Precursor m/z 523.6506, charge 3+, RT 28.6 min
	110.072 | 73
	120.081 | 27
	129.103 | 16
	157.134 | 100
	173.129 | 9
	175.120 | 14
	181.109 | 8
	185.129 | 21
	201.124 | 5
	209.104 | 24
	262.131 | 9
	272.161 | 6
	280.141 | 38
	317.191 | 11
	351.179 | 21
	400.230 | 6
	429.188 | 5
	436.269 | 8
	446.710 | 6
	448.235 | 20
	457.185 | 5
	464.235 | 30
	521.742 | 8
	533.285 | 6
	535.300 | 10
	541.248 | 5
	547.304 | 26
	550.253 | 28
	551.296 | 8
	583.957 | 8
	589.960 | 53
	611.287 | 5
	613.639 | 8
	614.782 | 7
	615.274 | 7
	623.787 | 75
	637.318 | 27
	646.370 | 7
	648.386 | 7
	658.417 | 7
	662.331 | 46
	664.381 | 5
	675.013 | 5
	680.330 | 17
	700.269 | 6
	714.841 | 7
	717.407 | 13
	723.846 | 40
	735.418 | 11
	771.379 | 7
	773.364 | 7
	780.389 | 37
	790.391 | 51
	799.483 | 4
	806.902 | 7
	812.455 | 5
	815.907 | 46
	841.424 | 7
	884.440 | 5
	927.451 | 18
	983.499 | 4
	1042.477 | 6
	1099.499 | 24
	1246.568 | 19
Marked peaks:
- a2, 129.10
- b13-H2O++, 646.37
- y6, 658.42
- b8, 812.46
Candidate: GVIKVGEEVEIVGIK (0.60)
Measured neutral mass: 1567.930 Da
Probable co-eluting peptide: AIAAHALSIFGDHQDVMAAR (4+, m/z 524.27): y1 175.12, b2 185.13, y3 317.19, y4 448.24, b6 535.30, y5 547.30, b7 648.39, y6 662.33, b8 735.42, y7 790.39, y8 927.45, y9 1042.48, y10 1099.50, y11 1246.57

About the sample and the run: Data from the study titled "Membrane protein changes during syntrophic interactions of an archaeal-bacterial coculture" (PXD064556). Species listed for the study: Nitratidesulfovibrio vulgaris str. Hildenborough and Methanococcus maripaludis S2. Sample conditions: material: whole cells; medium: CCMA medium, anaerobic, 37 °C; time: stationary phase. Protease for the digest: trypsin. The measurements used Orbitrap Exploris 480 as the mass spectrometer and HCD for fragmentation.